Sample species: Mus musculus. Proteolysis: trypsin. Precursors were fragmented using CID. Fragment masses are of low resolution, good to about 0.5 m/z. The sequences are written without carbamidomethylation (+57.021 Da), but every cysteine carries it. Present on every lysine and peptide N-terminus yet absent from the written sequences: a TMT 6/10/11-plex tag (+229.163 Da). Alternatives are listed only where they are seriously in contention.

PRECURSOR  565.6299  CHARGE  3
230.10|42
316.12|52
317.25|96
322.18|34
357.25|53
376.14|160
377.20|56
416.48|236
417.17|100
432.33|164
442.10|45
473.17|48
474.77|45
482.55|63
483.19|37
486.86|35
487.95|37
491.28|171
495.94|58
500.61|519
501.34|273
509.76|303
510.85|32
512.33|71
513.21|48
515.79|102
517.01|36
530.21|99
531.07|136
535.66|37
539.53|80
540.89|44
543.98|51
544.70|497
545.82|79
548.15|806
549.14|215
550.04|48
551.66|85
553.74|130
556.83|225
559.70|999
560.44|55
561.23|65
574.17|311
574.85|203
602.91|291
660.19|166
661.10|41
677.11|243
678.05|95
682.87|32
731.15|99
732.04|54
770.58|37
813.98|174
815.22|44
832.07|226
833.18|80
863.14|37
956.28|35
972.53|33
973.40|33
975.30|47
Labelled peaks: 376.14 -> y1 +K, 491.28 -> y2 +D, 548.15 -> y3 +G, 677.11 -> y4 +E, 432.33 -> y5^2 +W, 482.55 -> y6^2 +T, 317.25 -> b1 +S, 731.15 -> b6, 416.48 -> b7^2 +T, 509.76 -> b8^2 +W, 574.17 -> b9^2 +E, 602.91 -> b10^2 +G, 473.17 -> y2-H2O, 530.21 -> y3-H2O, 531.07 -> y3-NH3, 500.61 -> b8-H2O^2, 660.19 -> b5 or b11^2, 559.70 -> p-H2O^3, 377.20 -> y1 iso1, 549.14 -> y3 iso1, 678.05 -> y4 iso1, 732.04 -> b6 iso1
Peptide matches:
* SAQGSATWEGDK - 0.99
Precursor error: +0.1 ppm; Share of listed intensity explained: 60%; Bonds covered: 7 of 11; Organism: Mus musculus; Residues whose order the peaks leave open: A2-A6